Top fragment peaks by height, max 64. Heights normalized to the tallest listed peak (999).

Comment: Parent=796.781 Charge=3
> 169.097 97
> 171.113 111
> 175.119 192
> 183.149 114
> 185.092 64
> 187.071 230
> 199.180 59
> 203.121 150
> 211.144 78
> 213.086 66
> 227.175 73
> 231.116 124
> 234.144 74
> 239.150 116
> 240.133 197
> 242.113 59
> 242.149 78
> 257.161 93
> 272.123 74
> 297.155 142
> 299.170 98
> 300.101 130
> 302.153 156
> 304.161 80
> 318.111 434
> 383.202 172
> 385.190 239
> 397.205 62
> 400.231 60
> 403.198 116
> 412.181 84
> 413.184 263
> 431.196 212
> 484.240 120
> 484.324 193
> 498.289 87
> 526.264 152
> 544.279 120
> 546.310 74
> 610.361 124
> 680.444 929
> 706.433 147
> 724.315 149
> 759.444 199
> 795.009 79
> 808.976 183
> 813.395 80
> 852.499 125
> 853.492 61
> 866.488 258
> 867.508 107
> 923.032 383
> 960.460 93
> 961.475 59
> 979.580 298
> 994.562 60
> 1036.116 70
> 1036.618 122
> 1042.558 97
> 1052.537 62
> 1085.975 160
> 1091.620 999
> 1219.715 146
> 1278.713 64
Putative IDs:
* EGMILLDVGLQKPAAGDPVPLVR 70%
* EGMILLDVGLQKPAAGDPVPIVR 30%
Mass alone cannot separate the I and L versions.
Observed mass: 2387.321 Da
What each peak is (top candidate): 1091.620 -> y11+, 680.444 -> y6+, 318.111 -> b3+, 923.032 -> y18++, 979.580 -> y19++, 413.184 -> b4-H2O+, 866.488 -> y17++, 187.071 -> b2+, 431.196 -> b4+, 759.444 -> y15++, 240.133 -> int PAA, 484.324 -> y4+, 175.119 -> y1+, 808.976 -> y16++, 302.153 -> int GMI, 526.264 -> b5-H2O+, 1219.715 -> y12+, 297.155 -> int PAAG, 300.101 -> b3-H2O+, 852.499 -> y8+, 610.361 -> y12++, 1036.618 -> y20++ isotope, 544.279 -> b5+, 403.198 -> a4+, 183.149 -> int PL-CO, 171.113 -> int GL, 299.170 -> int GLQ, 169.097 -> int PA, 257.161 -> y2-NH3+, 412.181 -> int PAAGD, 211.144 -> int PL, 242.149 -> int LQ, 546.310 -> y11++, 272.123 -> int DVG, 227.175 -> int IL, 1036.116 -> y20++, 213.086 -> int DP, 185.092 -> int DP-CO, 994.562 -> y10+, 199.180 -> int IL-CO

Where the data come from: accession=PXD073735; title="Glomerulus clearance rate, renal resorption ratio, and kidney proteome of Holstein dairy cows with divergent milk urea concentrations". The sample was sourced from Bos taurus. Sample conditions: strain: German Holstein; material: kidney cortex and medulla; medium: total mixed ration, 15% crude protein. Digestion was done with trypsin. Acquired on Q Exactive HF.